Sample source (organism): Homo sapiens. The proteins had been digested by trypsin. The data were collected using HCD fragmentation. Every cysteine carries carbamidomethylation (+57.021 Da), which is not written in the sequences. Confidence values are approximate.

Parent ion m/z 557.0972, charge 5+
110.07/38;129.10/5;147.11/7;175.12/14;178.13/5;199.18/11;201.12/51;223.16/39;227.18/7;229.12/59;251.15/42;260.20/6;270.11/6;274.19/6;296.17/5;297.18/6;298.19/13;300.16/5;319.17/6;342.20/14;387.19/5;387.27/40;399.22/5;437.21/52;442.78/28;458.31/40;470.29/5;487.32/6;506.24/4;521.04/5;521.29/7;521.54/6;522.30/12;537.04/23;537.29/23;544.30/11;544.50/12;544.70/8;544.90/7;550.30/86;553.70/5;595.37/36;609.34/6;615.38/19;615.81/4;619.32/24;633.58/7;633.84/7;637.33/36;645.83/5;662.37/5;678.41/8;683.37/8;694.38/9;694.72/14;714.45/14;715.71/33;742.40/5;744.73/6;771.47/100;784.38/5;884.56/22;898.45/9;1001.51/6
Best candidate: HIADLSPGDKLRMEYLSLM(+15.99)HAIVR - 75%; alternatively HIADLSPGDKLRM(+15.99)EYLSLMHAIVR - 15%
Peak assignments (best match): 110.07 H immonium, 175.12 y1+, 201.12 int LS, 223.16 a2+, 229.12 int DL, 251.15 b2+, 270.11 int PGD, 274.19 y2+, 298.19 y5++, 300.16 int IAD, 319.17 b6++, 387.19 int ADLS, 387.27 y3+, 437.21 b4+, 458.31 y4+, 522.30 a5+, 544.30 p-CH4SO^5, 544.50 p-CH4SO^5 M+1, 544.70 p-CH4SO^5 M+2, 544.90 p-CH4SO^5 M+3, 550.30 b5+, 553.70 p-NH3^5, 595.37 y5+, 609.34 a6+, 619.32 b6-H2O+, 637.33 b6+, 678.41 y6-CH4SO+, 683.37 y17+++, 715.71 y18+++, 742.40 y6+, 744.73 y19+++